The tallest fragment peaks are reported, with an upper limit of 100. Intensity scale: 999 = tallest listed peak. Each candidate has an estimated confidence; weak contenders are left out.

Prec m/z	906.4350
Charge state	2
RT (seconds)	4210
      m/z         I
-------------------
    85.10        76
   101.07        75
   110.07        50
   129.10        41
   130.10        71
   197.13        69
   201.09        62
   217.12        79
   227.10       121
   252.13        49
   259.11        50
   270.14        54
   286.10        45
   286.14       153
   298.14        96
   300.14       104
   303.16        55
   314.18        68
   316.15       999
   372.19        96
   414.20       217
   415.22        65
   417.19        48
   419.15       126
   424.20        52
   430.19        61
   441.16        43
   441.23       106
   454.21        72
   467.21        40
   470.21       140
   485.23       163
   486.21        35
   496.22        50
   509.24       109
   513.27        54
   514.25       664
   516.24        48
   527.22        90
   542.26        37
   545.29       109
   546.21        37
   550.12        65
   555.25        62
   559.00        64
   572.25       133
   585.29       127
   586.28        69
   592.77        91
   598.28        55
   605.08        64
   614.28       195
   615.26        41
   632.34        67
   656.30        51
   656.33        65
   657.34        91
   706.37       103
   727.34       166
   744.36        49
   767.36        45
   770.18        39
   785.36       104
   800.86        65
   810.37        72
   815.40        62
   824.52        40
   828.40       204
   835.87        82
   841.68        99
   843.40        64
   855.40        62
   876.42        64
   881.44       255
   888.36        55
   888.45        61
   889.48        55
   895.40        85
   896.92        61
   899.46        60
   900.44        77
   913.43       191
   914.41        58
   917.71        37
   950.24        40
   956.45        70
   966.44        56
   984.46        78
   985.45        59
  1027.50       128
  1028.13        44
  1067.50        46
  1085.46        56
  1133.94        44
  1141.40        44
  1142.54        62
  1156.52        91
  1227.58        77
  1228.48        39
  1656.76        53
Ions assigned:
316.15 y3 +PEA
417.19 y4 +T
514.25 y5 +P
585.29 y6 +A
656.33 y7 +A
785.36 y8 +E
913.43 y10 +GA
984.46 y11 +A
286.14 b2 +(carb)-IE
414.20 b3 +Q
485.23 b4 +A
614.28 b5 +E
828.40 b7 +LT
899.46 b8 +A
956.45 b9 +G
1027.50 b10 +A
1227.58 b12 +EA
201.09 y2-H2O
298.14 y3-H2O
767.36 y8-H2O
895.40 y10-H2O
966.44 y11-H2O
1067.50 y12-H2O
881.44 b8-H2O
129.10 a1
586.28 a5
227.10 int PE
270.14 int APT
415.22 int AELT
Peptide matches:
1) (carb)-IEQAELTAGAEAAPTPEA: 90%
PTMs: carbamylation on the N-terminus
Chemical formula: C76H122N20O31
Error: -1.7 ppm
Matched intensity: 49%
Bonds covered: 13 of 17
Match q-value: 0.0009
From protein: Gas vesicle protein A (gvpA, P23761)
Residues: 61-78
Residues the ladder does not order: I1-E2, L6-T7, P16-A18

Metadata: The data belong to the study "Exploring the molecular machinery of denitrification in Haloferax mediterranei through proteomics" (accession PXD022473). Sample: Haloferax mediterranei ATCC 33500. The sample: strain: R-4 (ATCC 33500); material: membrane fraction (detergent micelles); genotype: wild type; treatment: anaerobic with 50 mM nitrate (denitrifying); time: 6 days anaerobic incubation; medium: 20% salt water with 0.5% yeast extract; extract: Triton X-100 solubilised membrane proteins; method: reversed-phase peptide LC, positive ESI QTOF, Auto MS/MS. The digest was prepared with trypsin. Fragmentation type: CID.